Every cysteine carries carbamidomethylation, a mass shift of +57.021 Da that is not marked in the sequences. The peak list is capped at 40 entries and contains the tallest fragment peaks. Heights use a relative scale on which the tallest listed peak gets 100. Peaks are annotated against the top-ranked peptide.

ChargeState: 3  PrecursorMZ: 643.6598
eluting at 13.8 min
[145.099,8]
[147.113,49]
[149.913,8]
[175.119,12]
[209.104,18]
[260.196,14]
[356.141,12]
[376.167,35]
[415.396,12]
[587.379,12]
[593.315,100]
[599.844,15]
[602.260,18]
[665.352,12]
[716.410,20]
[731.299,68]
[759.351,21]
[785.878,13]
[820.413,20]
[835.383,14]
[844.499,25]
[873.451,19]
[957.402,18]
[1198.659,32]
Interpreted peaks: 147.113: y1 +K, 260.196: y2 +I, 587.379: y5 +EVV, 716.410: y6 +E, 844.499: y7 +K, 1198.659: y10 +PEQ, 599.844: y10(2+), 376.167: b3 +KSC, 602.260: b5 +PE, 731.299: b6 +E, 957.402: b8 +PE, 835.383: b14(2+)
Possible identities:
  KSCPEEPEQKEEVVIK (almost certain)
Molecular formula: C82H137N21O30S
Calculated monoisotopic mass: 1927.9561 Da
Protein: CCHC-type domain-containing protein (SMACR_05545, A0A8S8ZXH3)
Location: 245-260

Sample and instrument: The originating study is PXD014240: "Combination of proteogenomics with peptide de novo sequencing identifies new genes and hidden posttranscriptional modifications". Organism(s): Sordaria macrospora. Sample details: strain: R19027 (wild type); genotype: wild type; genome: PRJNA391581; material: mycelium; time: 7 days; medium: BMM liquid medium; method: trypsin digestion, pH 8. Cleaved with trypsin.